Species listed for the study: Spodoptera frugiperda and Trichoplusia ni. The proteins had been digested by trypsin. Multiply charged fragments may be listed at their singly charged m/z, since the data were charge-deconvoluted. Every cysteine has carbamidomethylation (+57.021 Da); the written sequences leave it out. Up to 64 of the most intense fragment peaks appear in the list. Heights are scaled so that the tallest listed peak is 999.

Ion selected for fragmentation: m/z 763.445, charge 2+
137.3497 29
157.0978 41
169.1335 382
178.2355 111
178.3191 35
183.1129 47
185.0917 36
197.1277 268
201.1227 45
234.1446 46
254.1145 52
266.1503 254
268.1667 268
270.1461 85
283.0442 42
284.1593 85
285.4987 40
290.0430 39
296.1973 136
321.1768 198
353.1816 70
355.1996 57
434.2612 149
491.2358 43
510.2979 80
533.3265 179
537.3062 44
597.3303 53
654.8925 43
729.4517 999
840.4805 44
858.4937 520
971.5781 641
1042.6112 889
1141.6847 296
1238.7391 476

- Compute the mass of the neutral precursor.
  M = (m/z − 1.00728) × 2 = 1524.875 Da.

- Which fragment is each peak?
    234.1446 y2
  321.1768 y3
  434.2612 y4
  533.3265 y5
  729.4517 y7
  858.4937 y8
  971.5781 y9
  1042.6112 y10
  1141.6847 y11
  1238.7391 y12
  201.1227 b2
  840.4805 y8-H2O
  183.1129 b2-H2O
  270.1461 b3-H2O
  537.3062 b6-H2O
  157.0978 SP-CO internal
  169.1335 PV-CO internal
  185.0917 SP internal
  197.1277 PV internal
  266.1503 SPV-H2O internal
  268.1667 PVA internal
  284.1593 SPV internal
  296.1973 PVV internal
  355.1996 SPVA internal

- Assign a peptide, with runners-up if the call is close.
  ISSPVALEPVVLSSK - very high, 99%

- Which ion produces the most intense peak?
  m/z: 729.4517 | Ion: y7 | Description: the last 7 residues (PVVLSSK), charge 1+

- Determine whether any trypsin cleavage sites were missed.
  It has none.

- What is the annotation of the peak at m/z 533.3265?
  The peak at m/z 533.3265 is y5: the last 5 residues (VLSSK), charge 1+.